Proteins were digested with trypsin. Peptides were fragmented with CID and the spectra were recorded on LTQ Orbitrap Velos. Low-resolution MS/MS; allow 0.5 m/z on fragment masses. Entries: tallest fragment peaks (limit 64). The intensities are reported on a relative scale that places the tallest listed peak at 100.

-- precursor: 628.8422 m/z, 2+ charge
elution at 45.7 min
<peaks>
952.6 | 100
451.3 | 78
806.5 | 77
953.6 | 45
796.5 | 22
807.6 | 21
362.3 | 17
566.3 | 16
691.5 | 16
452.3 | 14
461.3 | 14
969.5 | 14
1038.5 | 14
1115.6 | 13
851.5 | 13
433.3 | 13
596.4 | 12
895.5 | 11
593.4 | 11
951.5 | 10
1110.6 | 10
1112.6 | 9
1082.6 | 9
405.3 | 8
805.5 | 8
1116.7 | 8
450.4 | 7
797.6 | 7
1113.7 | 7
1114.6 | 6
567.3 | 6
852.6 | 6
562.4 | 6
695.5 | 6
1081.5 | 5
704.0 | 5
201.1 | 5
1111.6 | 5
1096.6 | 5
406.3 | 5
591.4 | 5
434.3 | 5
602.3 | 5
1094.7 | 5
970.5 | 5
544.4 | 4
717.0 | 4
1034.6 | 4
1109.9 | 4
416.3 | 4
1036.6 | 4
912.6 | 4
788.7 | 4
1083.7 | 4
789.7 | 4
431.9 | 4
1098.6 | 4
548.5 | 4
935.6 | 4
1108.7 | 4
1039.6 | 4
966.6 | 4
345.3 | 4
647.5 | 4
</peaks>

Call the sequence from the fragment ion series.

The 2+ precursor ion, m/z 628.8422, has neutral mass 1255.670 Da.

y series, C-terminal residue first, counted from water plus a proton (19.018):
y ion 451.3: +432.3 = perhaps K(+304.21)
y ion 566.3: +115.0 = D
y ion 695.5: +129.2 = E
y ion 796.5: +101.0 = T
y ion 895.5: +99.0 = V
What is left from the last y ion to MH+: 361.2 = G with the terminal +304.21

b ions in order from the N-terminus, measured from a proton (1.007):
b1 362.3: +361.3 = G with the terminal +304.21
b2 461.3: +99.0 = V
b3 562.4: +101.1 = T
b4 691.5: +129.1 = E
b5 806.5: +115.0 = D
b6 969.5: +163.0 = Y
b7 1082.6: +113.1 = L/I
Remainder from the last b ion to MH+ minus water: 156.1 = R

The matched peptide is [iTRAQ8plex]-GVTEDYLR, calculated mass 1255.672 Da. These steps cannot tell L from I.

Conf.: secure
Annotated peaks: 362.3 -> b1, 433.3 -> y3-18 or a2, 451.3 -> y3, 452.3 -> y3 M+1, 461.3 -> b2, 544.4 -> b3-18, 562.4 -> b3, 566.3 -> y4, 567.3 -> y4 M+1, 691.5 -> b4, 695.5 -> y5, 796.5 -> y6, 797.6 -> y6 M+1, 806.5 -> b5, 807.6 -> b5 M+1, 895.5 -> y7, 951.5 -> b6-18, 969.5 -> b6, 970.5 -> b6 M+1, 1082.6 -> b7, 1083.7 -> b7 M+1